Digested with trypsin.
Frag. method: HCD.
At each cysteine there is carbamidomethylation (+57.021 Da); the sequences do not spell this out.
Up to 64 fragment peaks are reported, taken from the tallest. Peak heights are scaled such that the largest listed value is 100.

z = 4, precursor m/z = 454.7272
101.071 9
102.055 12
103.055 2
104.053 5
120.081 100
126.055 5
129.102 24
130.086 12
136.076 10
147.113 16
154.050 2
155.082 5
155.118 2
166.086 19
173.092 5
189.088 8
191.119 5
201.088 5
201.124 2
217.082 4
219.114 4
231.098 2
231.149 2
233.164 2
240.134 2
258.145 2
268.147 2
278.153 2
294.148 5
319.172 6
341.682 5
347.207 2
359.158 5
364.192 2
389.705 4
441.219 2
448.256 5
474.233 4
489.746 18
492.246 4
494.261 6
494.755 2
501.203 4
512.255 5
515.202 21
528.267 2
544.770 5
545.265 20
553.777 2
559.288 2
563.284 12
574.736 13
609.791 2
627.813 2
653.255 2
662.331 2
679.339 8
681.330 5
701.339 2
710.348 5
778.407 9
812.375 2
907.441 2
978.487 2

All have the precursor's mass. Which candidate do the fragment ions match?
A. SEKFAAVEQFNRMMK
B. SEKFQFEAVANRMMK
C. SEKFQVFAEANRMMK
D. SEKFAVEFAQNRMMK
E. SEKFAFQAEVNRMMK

E, that is, SEKFAFQAEVNRMMK. b and y ions that find a matching peak: 7 for A, 6 for B, 6 for C, 7 for D and 14 for E.

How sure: near certain
Peak annotations:
- immonium F, 120.081
- y1-H2O, 129.102
- y8²⁺, 489.746
- y1, 147.113
- b5, 563.284
- y1-NH3, 130.086
- immonium E, 102.055
- immonium Q, 101.071
- y6, 778.407
- a2, 189.088
- y5, 679.339
- b3²⁺, 173.092
- y9-H2O²⁺, 544.770
- FA-CO internal, 191.119
- b6, 710.348
- immonium M, 104.053
- AE internal, 201.088
- b2, 217.082
- b4, 492.246
- y6²⁺, 389.705
- b4-H2O, 474.233
- FA internal, 219.114
- y2, 278.153
- EK-H2O internal, 240.134
- y8, 978.487
- y7, 907.441
- EK internal, 258.145
- y9²⁺, 553.777
- KFA internal, 347.207